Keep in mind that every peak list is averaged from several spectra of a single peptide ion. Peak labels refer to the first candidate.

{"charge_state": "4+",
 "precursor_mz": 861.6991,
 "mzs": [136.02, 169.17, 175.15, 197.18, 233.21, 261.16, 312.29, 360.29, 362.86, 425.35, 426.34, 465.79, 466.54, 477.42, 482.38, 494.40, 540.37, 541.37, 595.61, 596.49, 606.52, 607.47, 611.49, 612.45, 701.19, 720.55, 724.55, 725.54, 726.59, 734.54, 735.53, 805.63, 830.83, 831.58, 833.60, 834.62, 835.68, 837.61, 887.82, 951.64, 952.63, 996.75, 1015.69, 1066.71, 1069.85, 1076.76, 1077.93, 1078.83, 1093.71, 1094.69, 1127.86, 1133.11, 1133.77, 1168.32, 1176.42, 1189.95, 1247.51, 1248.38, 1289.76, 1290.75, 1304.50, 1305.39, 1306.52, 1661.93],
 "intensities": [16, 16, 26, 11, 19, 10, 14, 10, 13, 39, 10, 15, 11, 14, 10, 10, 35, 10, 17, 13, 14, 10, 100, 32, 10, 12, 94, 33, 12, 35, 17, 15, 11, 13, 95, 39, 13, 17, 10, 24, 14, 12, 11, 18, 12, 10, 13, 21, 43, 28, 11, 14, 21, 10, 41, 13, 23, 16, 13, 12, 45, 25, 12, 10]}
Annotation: 175.15 = y1 | 312.29 = y2 | 425.35 = y3 | 540.37 = y4 | 611.49 = y5 | 724.55 = y6 | 362.86 = y6^2+ | 837.61 = y7 | 951.64 = y8 | 1066.71 = y9 | 830.83 = y14^2+ | 887.82 = y15^2+ | 996.75 = y17^2+ | 1127.86 = y19^2+ | 1176.42 = y20^2+ | 477.42 = b4 | 606.52 = b5 | 734.54 = b6 | 833.60 = b7 | 465.79 = b8^2+ | 1093.71 = b9 | 1289.76 = b11 | 1133.11 = b19^2+ | 1189.95 = b20^2+ | 1247.51 = b21^2+ | 1304.50 = b22^2+ | 805.63 = a7 | 426.34 = y3 iso1 | 541.37 = y4 iso1 | 612.45 = y5 iso1 | 725.54 = y6 iso1 | 735.53 = b6 iso1 | 834.62 = b7 iso1 | 952.63 = y8 iso1 | 1094.69 = b9 iso1 | 1290.75 = b11 iso1
Best candidate: LLLHEQVPYPVYFALHDDNLDNLLADIHR
Confidence: very strong
Mods: none
Calculated monoisotopic mass: 3442.7674 Da
Matched intensity: 73%
Bond coverage: 21 of 28
Order taken from the database: L1-H4, F13-A14, H16-N19

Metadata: The sample was obtained from Zea mays. For these spectra the fragmentation method was HCD. Fragments were measured at unit resolution, so match them within 0.5 m/z.